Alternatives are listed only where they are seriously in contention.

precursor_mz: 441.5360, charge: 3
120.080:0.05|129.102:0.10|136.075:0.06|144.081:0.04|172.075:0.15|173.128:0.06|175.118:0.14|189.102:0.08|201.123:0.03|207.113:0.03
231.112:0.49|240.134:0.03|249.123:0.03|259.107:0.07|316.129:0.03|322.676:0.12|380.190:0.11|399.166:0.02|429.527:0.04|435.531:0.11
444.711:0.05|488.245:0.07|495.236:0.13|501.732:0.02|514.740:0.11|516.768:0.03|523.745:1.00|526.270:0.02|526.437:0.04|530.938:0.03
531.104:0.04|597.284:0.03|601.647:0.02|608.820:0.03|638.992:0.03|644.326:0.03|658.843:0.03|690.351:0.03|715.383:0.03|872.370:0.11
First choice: [Acetyl]-SFGTEDRPTDR
Chance of being right: 0.99
Formula: C54H83N17O22
Calculated mass: 1321.5899 Da
Mass error: -2.8 ppm
Neutral mass: 1321.586 Da
Marked peaks:
120.080:0.05 <Imm-F>|129.102:0.10 <unknown>|136.075:0.06 <unknown>|144.081:0.04 <unknown>|172.075:0.15 <unknown>|173.128:0.06 <unknown>|175.118:0.14 <y1>|189.102:0.08 <unknown>|201.123:0.03 <unknown>|207.113:0.03 <unknown>
231.112:0.49 <unknown>|240.134:0.03 <unknown>|249.123:0.03 <a2>|259.107:0.07 <b2-H2O>|316.129:0.03 <b3-H2O>|322.676:0.12 <y5++>|380.190:0.11 <y6++>|399.166:0.02 <unknown>|429.527:0.04 <unknown>|435.531:0.11 <p-H2O+++>
444.711:0.05 <y7++>|488.245:0.07 <y4>|495.236:0.13 <y8++>|501.732:0.02 <unknown>|514.740:0.11 <y9-H2O++>|516.768:0.03 <unknown>|523.745:1.00 <y9++>|526.270:0.02 <unknown>|526.437:0.04 <unknown>|530.938:0.03 <unknown>
531.104:0.04 <unknown>|597.284:0.03 <y10++>|601.647:0.02 <unknown>|608.820:0.03 <unknown>|638.992:0.03 <unknown>|644.326:0.03 <unknown>|658.843:0.03 <unknown>|690.351:0.03 <unknown>|715.383:0.03 <unknown>|872.370:0.11 <unknown>

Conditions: The sample under study is from Homo sapiens. enzyme=trypsin. Spectra were acquired by HCD fragmentation.